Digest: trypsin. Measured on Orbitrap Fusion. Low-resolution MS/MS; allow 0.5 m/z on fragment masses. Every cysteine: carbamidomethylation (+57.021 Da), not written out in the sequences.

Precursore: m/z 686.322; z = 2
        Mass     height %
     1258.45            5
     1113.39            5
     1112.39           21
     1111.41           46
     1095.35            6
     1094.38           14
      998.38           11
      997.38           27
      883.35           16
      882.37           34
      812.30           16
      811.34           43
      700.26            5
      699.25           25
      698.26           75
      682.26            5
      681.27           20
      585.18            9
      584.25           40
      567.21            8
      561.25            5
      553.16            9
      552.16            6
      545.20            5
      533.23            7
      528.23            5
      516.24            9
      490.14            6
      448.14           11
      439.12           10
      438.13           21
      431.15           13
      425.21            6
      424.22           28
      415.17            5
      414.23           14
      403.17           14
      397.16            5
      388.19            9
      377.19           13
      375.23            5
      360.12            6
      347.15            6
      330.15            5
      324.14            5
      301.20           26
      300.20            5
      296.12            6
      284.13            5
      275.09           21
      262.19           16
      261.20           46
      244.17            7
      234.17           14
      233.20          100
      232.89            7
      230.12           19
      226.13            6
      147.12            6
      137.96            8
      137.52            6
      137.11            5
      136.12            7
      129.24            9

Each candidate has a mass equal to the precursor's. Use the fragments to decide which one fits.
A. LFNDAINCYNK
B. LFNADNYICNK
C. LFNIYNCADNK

(A)

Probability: 99%
Marked peaks: 233.20 a2+; 698.26 y5+; 1111.41 y9+; 261.20 y2+ or b2+; 811.34 y6+; 584.25 y4+; 882.37 y7+; 424.22 y3+; 997.38 y8+; 699.25 y5+ M+1; 1112.39 y9+ M+1; 681.27 y5-NH3+; 883.35 y7+ M+1; 812.30 y6+ M+1; 1094.38 y9-NH3+ or b9-NH3+; 998.38 y8+ M+1; 585.18 y4+ M+1; 567.21 y4-NH3+; 136.12 Imm-Y; 533.23 a5+; 347.15 a3+; 147.12 y1+; 425.21 y3+ M+1; 682.26 y5-NH3+ M+1; 375.23 b3+; 1258.45 y10+; 561.25 b5+